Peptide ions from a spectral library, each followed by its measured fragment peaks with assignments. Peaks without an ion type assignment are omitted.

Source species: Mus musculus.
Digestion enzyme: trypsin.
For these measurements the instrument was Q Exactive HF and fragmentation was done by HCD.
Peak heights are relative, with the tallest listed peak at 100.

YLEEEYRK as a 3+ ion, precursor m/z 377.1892
136.076 / 100 Imm-Y
418.200 / 32 y6-H2O 2+
129.102 / 31 y1-H2O
147.113 / 29 y1
724.361 / 22 y5
130.086 / 20 y1-NH3
249.160 / 16 a2
853.401 / 11 y6
102.056 / 11 Imm-E
483.749 / 10 y7 2+
595.327 / 9 y4
466.277 / 9 y3
ID confidence: near certain, 99%